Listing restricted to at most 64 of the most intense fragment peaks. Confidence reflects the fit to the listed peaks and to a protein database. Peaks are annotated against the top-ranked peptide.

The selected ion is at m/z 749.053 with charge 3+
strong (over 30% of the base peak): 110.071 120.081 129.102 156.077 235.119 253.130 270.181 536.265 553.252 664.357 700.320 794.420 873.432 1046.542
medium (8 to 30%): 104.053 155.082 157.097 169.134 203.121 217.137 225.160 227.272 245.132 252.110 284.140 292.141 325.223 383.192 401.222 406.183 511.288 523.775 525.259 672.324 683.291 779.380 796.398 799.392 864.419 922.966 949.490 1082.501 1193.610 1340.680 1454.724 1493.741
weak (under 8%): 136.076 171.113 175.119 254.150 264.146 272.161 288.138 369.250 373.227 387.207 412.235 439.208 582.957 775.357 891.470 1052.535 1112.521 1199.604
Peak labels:
156.077,y1+
253.130,y2+
439.208,y3+
536.265,y4+
664.357,y5+
779.380,y6+
949.490,y8+
1046.542,y9+
523.775,y9++
1193.610,y10+
1340.680,y11+
1454.724,y12+
796.398,y13++
873.432,y15++
922.966,y16++
157.097,b2+
270.181,b3+
401.222,b4+
1052.535,b10+
1199.604,b11+
235.119,y2-H2O+
864.419,y15-H2O++
387.207,b8-H2O++
129.102,a2+
373.227,a4+
155.082,internal PG
171.113,internal GL
217.137,internal LM-CO
245.132,internal LM
252.110,internal HN
254.150,internal VPG
284.140,internal PW
292.141,internal PGH
383.192,internal PGLD
406.183,internal PGHN
412.235,internal KPW
511.288,internal PGLDK
553.252,internal PGHNF
700.320,internal PGHNFF
104.053,M immonium
110.071,H immonium
120.081,F immonium
ID: GVLMVPGHNFFPGLDKPWPH (prob. 99%)
Monoisotopic mass: 2244.1302 Da; Intensity explained: 83%; Cleavages seen: 16 of 19; Specificity: one end was not made by the enzyme; Stretches of unproven order: G1-V2, P6-G7, G13-L14

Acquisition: Digestion protease: trypsin. Fragmentation used: HCD.